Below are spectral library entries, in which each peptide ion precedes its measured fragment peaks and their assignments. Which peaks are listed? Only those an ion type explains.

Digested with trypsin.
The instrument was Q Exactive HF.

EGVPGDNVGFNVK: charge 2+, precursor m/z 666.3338
<pre>
1) 120.0812   196 immonium F
2) 127.0870   137 int. PG-CO
3) 129.1022   617 y1-H2O
4) 130.0860   234 y1-NH3
5) 147.1126   336 y1
6) 155.0812   272 int. PG
7) 157.0964   73 int. GV
8) 159.0773   175 a2
9) 169.0605   464 b2-H2O
10) 169.1328   47 int. VP-CO
11) 186.1241   108 int. NV-CO
12) 187.0710   1000 b2
13) 197.1284   115 int. VP
14) 205.0965   51 int. GF
15) 214.1186   101 int. NV
16) 228.1720   62 y2-H2O
17) 230.0780   49 int. DN
18) 246.1813   132 y2
19) 258.1439   81 a3
20) 262.1183   56 int. FN
21) 268.1308   67 b3-H2O
22) 270.1083   363 int. PGD
23) 286.1401   101 b3
24) 319.1377   204 int. GFN
25) 343.1985   86 y3-NH3
26) 360.2248   214 y3
27) 384.1506   313 int. PGDN
28) 386.1666   50 int. GDNV
29) 418.2101   100 int. NVGF
30) 483.2167   218 int. PGDNV
31) 507.2970   97 y4
32) 523.7683   271 y10++
33) 547.2875   49 y5-NH3
34) 564.3134   867 y5
35) 663.3837   200 y6
36) 760.4034   48 y7-NH3
37) 777.4213   223 y7
38) 892.4465   192 y8
39) 932.4504   75 y9-NH3
40) 949.4724   676 y9
41) 1029.5010   59 y10-NH3
42) 1046.5253   551 y10
</pre>
Confidence: 99%